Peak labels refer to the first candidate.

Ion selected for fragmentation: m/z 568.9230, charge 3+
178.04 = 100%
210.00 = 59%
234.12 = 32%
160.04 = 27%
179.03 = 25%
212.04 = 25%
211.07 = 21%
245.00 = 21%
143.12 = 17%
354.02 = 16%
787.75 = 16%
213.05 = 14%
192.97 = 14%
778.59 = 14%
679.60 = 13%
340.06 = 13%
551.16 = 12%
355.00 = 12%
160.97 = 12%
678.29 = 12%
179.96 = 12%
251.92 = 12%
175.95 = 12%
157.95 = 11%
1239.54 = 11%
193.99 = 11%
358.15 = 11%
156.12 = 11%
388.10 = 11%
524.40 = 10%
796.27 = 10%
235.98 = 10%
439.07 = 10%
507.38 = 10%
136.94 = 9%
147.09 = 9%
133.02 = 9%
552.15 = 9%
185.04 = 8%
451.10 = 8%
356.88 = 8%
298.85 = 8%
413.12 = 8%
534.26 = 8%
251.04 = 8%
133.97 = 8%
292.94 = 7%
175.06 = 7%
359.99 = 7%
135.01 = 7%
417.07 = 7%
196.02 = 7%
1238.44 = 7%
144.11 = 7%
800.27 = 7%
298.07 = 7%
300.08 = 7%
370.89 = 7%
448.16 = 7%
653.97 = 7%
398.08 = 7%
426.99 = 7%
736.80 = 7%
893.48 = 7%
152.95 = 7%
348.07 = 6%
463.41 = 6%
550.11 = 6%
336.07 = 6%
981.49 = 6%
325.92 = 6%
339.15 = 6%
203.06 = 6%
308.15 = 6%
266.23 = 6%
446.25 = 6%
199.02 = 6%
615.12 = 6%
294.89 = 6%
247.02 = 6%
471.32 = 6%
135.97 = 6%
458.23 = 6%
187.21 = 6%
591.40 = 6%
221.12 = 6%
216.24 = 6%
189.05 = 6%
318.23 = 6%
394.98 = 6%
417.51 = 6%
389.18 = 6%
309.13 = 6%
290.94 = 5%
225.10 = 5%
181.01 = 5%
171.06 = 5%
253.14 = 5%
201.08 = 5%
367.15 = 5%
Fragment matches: y1+ +K (147.09), y2+ +S (234.12), y5+ +DEL (591.40), y6+ +S (678.29), y8+ +TN (893.48), y11+ +SEE (1238.44), y14++ +TDH (796.27), y4-H2O+ (458.23), a2+ (187.21)
Matches:
  LTDHSEETNSDELSK, 70%
  something else, 30%

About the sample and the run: Proteins were digested with trypsin. The spectra were recorded with HCD fragmentation. Low-resolution MS/MS; allow 0.5 m/z on fragment masses.